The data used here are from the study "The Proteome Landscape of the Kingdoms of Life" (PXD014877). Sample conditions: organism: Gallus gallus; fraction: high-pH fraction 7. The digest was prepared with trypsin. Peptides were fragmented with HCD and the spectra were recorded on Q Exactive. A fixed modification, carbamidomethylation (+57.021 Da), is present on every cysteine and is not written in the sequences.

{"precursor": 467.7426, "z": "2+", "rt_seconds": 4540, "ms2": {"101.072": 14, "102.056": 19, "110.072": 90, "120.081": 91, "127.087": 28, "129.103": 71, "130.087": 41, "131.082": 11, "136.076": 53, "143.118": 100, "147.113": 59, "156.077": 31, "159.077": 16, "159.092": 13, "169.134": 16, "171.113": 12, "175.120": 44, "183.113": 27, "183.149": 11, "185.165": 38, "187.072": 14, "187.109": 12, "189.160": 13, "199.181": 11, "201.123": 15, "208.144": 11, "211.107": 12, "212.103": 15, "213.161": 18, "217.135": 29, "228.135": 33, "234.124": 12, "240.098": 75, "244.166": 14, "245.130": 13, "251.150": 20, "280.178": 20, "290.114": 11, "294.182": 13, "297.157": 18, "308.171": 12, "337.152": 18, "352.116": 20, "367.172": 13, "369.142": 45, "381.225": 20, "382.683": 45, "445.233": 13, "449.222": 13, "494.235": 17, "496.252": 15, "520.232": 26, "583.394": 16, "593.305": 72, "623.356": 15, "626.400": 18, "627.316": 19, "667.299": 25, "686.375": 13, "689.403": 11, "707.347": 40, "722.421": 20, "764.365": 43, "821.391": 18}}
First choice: LNNPFSSR
Est. probability: 99%
Mods: none; Formula: C40H63N13O13; Theoretical neutral mass: 933.4668 Da; Explained intensity: 20%; Cleavages seen: 5 of 7; Protein match: Bromodomain adjacent to zinc finger domain protein 1A (BAZ1A, A0A8V0XR86); Species: Gallus gallus; Residues the ladder does not order: F5-S7
Interpreted peaks: 175.120 = y1 | 496.252 = y4 | 593.305 = y5 | 297.157 = y5^2 | 707.347 = y6 | 821.391 = y7 | 228.135 = b2 | 211.107 = b2-NH3 | 120.081 = imm. F